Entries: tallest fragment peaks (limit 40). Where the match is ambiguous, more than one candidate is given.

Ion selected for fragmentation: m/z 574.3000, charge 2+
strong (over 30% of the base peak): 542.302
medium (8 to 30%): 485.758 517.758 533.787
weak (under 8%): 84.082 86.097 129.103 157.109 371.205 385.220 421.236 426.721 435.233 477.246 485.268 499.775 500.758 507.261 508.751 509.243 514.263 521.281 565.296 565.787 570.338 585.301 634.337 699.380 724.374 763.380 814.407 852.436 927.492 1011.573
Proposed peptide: RLDEARQM(+15.99)L (prob. 0.99)
PTMs: oxidation on M8
Explained intensity: 70%
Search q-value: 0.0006
Observed mass: 1146.585 Da
Labelled peaks:
| m/z | ion |
|---|---|
| 86.10 | immonium L/I |
| 371.21 | b6++ |
| 385.22 | b3 |
| 426.72 | b7-NH3++ |
| 435.23 | b7++ |
| 508.75 | b8++ |
| 514.26 | b4 |
| 542.30 | precursor-CH4SO++ |
| 565.30 | precursor-H2O++ |
| 565.79 | precursor-NH3++ |
| 570.34 | y5-CH4SO |
| 585.30 | b5 |
| 634.34 | y5 |
| 699.38 | y6-CH4SO |
| 724.37 | b6-NH3 |
| 763.38 | y6 |
| 814.41 | y7-CH4SO |
| 852.44 | b7-NH3 |
| 927.49 | y8-CH4SO |

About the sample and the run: Source organism: Homo sapiens. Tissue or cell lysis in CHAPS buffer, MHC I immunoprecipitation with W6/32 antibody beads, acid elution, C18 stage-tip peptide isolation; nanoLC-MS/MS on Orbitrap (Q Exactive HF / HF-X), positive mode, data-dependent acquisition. Recorded for this sample: extract: MHC class I immunoprecipitated peptides. No protease was used to prepare these peptides.